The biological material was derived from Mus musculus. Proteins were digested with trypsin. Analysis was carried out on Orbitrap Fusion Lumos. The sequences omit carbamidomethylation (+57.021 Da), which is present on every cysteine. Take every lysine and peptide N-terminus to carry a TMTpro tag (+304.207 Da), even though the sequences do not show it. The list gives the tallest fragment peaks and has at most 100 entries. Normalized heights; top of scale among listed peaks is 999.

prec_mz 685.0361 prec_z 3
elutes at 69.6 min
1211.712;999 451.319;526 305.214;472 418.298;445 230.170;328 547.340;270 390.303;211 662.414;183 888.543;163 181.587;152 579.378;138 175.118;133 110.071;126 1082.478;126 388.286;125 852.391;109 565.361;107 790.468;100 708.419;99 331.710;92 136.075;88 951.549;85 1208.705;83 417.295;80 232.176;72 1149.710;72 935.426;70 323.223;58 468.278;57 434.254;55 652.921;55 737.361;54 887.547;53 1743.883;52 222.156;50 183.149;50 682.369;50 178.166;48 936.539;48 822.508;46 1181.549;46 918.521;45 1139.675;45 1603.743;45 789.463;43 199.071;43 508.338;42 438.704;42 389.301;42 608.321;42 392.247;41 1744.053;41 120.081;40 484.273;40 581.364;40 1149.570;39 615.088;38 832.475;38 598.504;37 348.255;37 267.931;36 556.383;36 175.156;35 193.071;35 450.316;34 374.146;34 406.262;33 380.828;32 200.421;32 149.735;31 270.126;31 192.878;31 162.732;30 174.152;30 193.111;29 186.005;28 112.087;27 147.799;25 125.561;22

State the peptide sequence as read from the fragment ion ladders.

In neutral form, the 3+ precursor at m/z 685.0361 has a mass of 2052.086 Da.

y ladder (C-terminus first), start = water + proton (19.018):
y1 451.319: +432.301 = K(+304.21)
y2 565.361: +114.042 = N
y3 662.414: +97.053 = P
Delta (MH+ - last y): 1390.68 = unidentified residues

From a start of one proton (1.007), the b ions read from the N-terminal end:
b1 434.254: +433.247 = E with the terminal +304.21
b3 608.321: +174.067 = perhaps S + S
b4 737.361: +129.040 = E
b5 852.391: +115.030 = D
b7 1082.478: +230.087 = a gap consistent with E + T
b8 1181.549: +99.071 = V

b 1181.549 plus y 662.414 differs from the neutral mass plus two protons by 210.14 = a gap consistent with L/I + P

Reading, N- to C-terminus: E[174.067]ED[230.087]V[210.14]PNK (unresolved stretches are given as masses).

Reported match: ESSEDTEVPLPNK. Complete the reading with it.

Gap 174.067 -> SS (174.064)
Gap 230.087 -> TE (230.090)
Gap 210.14 -> PL (210.137)
The peptide's calculated mass is 2052.087 Da.

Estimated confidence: 0.99
Fragment matches: 451.319 is y1 | 565.361 is y2 | 662.414 is y3 | 331.710 is y3^2+ | 434.254 is b1 | 608.321 is b3 | 737.361 is b4 | 852.391 is b5 | 1082.478 is b7 | 1181.549 is b8 | 935.426 is b6-H2O | 406.262 is a1 | 305.214 is intact tag